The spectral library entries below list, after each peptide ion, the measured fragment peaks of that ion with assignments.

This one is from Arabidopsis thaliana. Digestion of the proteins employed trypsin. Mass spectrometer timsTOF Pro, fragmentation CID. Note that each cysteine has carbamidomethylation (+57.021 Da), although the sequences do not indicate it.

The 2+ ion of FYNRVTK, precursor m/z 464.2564
<peaks>
274.137/4
283.144/6 = a2
299.660/5
317.199/4
325.204/4
326.679/10
339.223/4
347.231/7 = y3
353.197/4
372.231/7
377.207/6
385.251/4
390.734/4 = y6(2+)
416.881/4
417.191/14
423.744/4
432.757/4
445.207/5
448.250/3
453.259/4
455.744/10 = precursor-NH3(2+)
471.273/5 = internal NRVT
489.292/16
494.744/5
503.323/4
505.314/6
549.271/4
553.298/7 = a4
564.271/4 = b4-NH3
569.252/6
573.351/4
581.292/35 = b4
590.350/18
599.375/7 = y5-H2O
599.404/9
600.308/5
600.358/18 = y5-NH3
600.387/10
617.381/100 = y5
617.413/6
618.318/5
618.359/4
634.386/4
652.322/7
652.362/26 = a5
652.373/9
666.388/5
668.305/4
680.358/4 = b5
684.412/5
698.396/6
701.427/4
736.436/3
745.408/6
752.816/6
753.405/26
760.491/5
762.420/4
762.431/22 = y6-H2O
780.447/92 = y6
781.412/18 = b6
799.427/4
815.436/4
927.519/71 = precursor
</peaks>
Est. probability: 0.99

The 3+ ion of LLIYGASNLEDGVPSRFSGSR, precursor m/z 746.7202
<peaks>
199.179/2 = a2
227.180/2 = b2
249.167/1
249.219/1
268.249/2
292.141/2
334.179/4 = internal IYG
340.266/7 = b3
386.240/1
430.186/2
438.305/1
442.202/1
475.344/3
492.245/2
503.334/1 = b4
510.289/2
537.268/2
582.798/5 = y11(2+)
584.279/1
587.337/2
628.971/2
647.330/4 = y12(2+)
649.325/2
656.336/2
657.036/2
665.392/2
671.679/3
683.353/1
687.310/2
696.394/1
703.863/4 = y13(2+)
704.363/4 = y13(2+) isotope
704.392/1
705.396/3
741.398/1
752.494/1
761.392/2
792.895/2
804.435/4
804.948/2
852.440/2
868.904/2
868.978/3
876.452/4 = y8-NH3
893.466/7 = y8
941.457/2 = y18-NH3(2+)
950.431/3
998.005/2 = y19-NH3(2+)
1008.536/2
1049.552/2 = y10
1049.560/21
1050.548/2 = y10 isotope
1050.666/2
1063.530/2
1154.512/2
1589.816/4
1607.796/22 = y15
1678.824/12 = y16
1717.848/6 = y17-H2O
1735.860/61 = y17
1898.925/100 = y18
1995.007/4 = y19-NH3
2012.019/45 = y19
2125.099/5 = y20
</peaks>
Est. probability: 0.99

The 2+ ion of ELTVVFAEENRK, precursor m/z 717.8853
<peaks>
211.151/5
225.120/6
225.129/7
301.205/6
309.169/10
310.184/6
326.179/7
344.182/23 = b3
381.114/7
389.272/6
397.244/5
398.255/8
400.226/8
414.283/8
415.260/9
417.260/22 = y3
425.247/17 = b4-H2O
426.241/8
427.304/8
447.235/7 = y7(2+)
448.264/7
459.226/8
481.294/7
490.305/5
496.318/6
497.271/7
515.336/6
518.273/8
527.275/5
541.367/6
542.340/6
547.243/5
557.798/10
566.239/6
587.818/9 = y10-H2O(2+)
590.340/5
596.825/25 = y10(2+)
597.318/7
604.345/13
604.838/16
619.318/10
653.884/6
655.461/6
666.364/5
667.370/12
672.402/6
675.349/35 = y5
700.400/8
708.908/9
746.396/57
770.497/9
805.431/8
893.457/100 = y7
894.490/17
992.525/26 = y8
993.523/32 = y8 isotope
994.561/6
1046.555/6
1091.591/23 = y9
1091.630/9
1192.659/7
1416.754/19
1434.802/82
1434.873/76
</peaks>
Est. probability: 0.99